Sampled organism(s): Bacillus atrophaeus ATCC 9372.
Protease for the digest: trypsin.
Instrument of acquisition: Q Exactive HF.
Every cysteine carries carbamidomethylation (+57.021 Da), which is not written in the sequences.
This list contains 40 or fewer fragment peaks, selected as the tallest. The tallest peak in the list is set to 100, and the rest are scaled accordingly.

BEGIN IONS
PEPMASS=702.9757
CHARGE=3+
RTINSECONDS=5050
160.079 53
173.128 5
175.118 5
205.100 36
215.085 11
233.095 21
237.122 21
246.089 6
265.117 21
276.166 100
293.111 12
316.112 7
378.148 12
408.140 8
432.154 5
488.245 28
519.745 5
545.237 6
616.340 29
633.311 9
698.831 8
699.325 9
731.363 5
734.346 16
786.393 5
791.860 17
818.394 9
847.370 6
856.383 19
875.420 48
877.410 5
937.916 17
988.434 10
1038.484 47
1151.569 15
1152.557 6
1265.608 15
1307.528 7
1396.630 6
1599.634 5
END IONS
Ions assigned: y1 +R 175.118, y2 +T 276.166, y4 +PD 488.245, y5 +K 616.340, y6 +D 731.363, y7 +S 818.394, y8 +G 875.420, y9 +Y 1038.484, y9^2+ 519.745, y10 +L 1151.569, y11 +N 1265.608, y11^2+ 633.311, y12^2+ +M 698.831, y13^2+ +A 734.346, y14^2+ +D 791.860, y15^2+ +E 856.383, y16^2+ +Y 937.916, y17^2+ +T 988.434, b2 +MT 233.095, y15-18^2+ 847.370, b2-18 215.085, b3-18 378.148, a2 205.100, int TY-28 237.122, int MN 246.089, int TY 265.117, int YE 293.111, int EDA 316.112, int YED 408.140, int DAMN 432.154
Top hit: MTYEDAMNLYGSDKPDTR
ID confidence: very strong
Mods: none; Calculated mass: 2105.9034 Da; Intensity explained: 84%; Bonds covered: 16 of 17; Taxon: Bacillus atrophaeus; Residues whose order the peaks leave open: P15-D16